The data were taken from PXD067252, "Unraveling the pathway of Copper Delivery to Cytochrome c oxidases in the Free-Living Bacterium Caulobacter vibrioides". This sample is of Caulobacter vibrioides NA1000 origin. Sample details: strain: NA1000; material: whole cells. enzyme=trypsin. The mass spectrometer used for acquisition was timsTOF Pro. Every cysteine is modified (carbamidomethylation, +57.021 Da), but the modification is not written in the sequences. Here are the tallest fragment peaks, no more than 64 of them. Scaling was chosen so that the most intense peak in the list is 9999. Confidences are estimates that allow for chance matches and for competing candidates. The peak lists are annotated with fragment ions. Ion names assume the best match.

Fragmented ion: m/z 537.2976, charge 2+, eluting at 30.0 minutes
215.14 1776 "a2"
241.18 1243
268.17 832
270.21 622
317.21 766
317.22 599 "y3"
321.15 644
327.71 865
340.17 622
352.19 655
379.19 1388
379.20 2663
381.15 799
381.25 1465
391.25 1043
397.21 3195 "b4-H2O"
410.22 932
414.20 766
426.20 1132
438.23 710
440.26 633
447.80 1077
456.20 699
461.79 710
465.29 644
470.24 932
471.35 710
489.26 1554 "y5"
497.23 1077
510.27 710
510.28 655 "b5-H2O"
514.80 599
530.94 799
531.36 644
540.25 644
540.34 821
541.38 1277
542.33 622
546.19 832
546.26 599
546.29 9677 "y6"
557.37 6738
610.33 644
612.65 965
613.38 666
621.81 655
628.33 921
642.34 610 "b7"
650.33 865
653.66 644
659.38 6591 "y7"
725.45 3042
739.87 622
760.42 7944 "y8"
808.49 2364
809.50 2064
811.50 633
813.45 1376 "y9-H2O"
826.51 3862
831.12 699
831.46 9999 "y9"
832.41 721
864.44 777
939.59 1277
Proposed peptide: EIATLGGDIGK (very strong)
Mods: none
Formula: C46H80N12O17
Monoisotopic mass: 1072.5764 Da
Share of listed intensity explained: 43%
Bond coverage: 7 of 10
Neutral mass: 1072.581 Da
Residues the ladder does not order: E1-I2, I9-K11